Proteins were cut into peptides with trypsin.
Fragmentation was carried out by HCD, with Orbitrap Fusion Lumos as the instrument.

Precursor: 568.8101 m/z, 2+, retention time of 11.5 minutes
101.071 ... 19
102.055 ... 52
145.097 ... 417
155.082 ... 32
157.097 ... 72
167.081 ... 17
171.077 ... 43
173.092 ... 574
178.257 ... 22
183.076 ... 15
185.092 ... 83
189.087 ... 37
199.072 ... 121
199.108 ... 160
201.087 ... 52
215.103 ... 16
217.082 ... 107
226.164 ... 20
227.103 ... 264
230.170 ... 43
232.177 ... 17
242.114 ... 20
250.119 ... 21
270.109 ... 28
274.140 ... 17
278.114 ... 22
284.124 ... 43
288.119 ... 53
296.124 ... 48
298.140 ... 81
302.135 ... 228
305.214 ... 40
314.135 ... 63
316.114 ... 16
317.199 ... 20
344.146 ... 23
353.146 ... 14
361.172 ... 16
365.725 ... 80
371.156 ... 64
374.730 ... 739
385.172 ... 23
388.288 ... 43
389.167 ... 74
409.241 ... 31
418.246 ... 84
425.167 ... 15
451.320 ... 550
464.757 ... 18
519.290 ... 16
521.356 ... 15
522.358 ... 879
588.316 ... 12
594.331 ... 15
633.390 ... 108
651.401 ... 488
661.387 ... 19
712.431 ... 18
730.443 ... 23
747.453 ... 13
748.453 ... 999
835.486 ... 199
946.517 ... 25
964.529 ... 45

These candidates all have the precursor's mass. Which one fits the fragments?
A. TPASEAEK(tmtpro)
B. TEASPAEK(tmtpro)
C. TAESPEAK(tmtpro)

The peptide is TAESPEAK(tmtpro) (C).

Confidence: very strong
Labelled peaks: {"imm. E": 102.055, "a2": 145.097, "b2-H2O": 155.082, "internal-SP-CO": 157.097, "internal-SP-H2O": 167.081, "b2": 173.092, "internal-AE-H2O": 183.076, "internal-SP": 185.092, "internal-ES-CO": 189.087, "internal-ES-H2O": 199.072, "internal-PE-CO": 199.108, "internal-AE": 201.087, "internal-ES": 217.082, "internal-PE": 227.103, "internal-AES-H2O": 270.109, "a3": 274.140, "b3-H2O": 284.124, "internal-AES": 288.119, "internal-ESP-H2O": 296.124, "internal-PEA": 298.140, "b3": 302.135, "cleaved tag": 305.214, "internal-ESP": 314.135, "a4": 361.172, "y4-H2O++": 365.725, "b4-H2O": 371.156, "y4++": 374.730, "internal-AESP": 385.172, "b4": 389.167, "y5-H2O++": 409.241, "y5++": 418.246, "y1": 451.320, "y2": 522.358, "y3-H2O": 633.390, "y3": 651.401, "y4-H2O": 730.443, "y4": 748.453, "y5": 835.486, "y6-H2O": 946.517, "y6": 964.529}